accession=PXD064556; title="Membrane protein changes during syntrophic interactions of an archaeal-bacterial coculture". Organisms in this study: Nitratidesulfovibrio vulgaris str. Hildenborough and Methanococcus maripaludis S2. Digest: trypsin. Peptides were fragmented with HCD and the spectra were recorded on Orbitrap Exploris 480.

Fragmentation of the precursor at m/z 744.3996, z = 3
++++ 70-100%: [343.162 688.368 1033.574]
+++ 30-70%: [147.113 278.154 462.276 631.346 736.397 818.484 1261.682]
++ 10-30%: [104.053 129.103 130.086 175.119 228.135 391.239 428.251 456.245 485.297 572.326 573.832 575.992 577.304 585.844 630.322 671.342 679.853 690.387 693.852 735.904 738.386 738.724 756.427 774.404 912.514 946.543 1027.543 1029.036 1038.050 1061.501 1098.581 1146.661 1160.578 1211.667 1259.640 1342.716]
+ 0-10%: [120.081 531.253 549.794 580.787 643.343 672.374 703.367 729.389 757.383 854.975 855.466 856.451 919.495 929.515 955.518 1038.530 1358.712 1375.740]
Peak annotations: {"175.12": "y1 +R", "485.30": "y4 +PGR", "572.33": "y5 +S", "703.37": "y6 +M", "774.40": "y7 +A", "585.84": "y11(2+)", "1061.50": "b10", "531.25": "b10(2+)", "1160.58": "b11 +V", "580.79": "b11(2+)", "1259.64": "b12 +V", "630.32": "b12(2+)", "1358.71": "b13 +V", "679.85": "b13(2+)", "729.39": "b14(2+) +V", "1029.04": "b20(2+)", "757.38": "y7-NH3", "855.47": "y8-H2O", "856.45": "y8-NH3", "955.52": "y9-NH3", "854.98": "y16-NH3(2+)", "919.50": "y17-NH3(2+)", "671.34": "b13-NH3(2+)", "278.15": "a3", "738.39": "parent-H2O(3+)", "738.72": "parent-NH3(3+)", "104.05": "imm(M)", "120.08": "imm(F)"}
Putative peptide: GTFAEGLRNDVVVVAMSPGRR [90%]
PTMs: none
Formula: C95H159N31O29S
Monoisotopic mass: 2230.1641 Da
Precursor error: +5.8 ppm
Intensity explained: 27%
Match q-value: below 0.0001
Source protein: Methyl-coenzyme M reductase operon protein C (mcrC, Q6LWZ7)
Taxon: Methanococcus maripaludis
Precursor neutral mass: 2230.177 Da
Looks chimeric with: INDLSQKLDALMK [z=2] - y1 147.11, b2 228.14, b3 343.16, y3 391.24, b4 456.25, y4 462.28, y5 577.30, y6 690.39, y7 818.48, b8 912.51, y8 946.54, b9 1027.54, y9 1033.57, b10 1098.58, y10 1146.66, b11 1211.67, y11 1261.68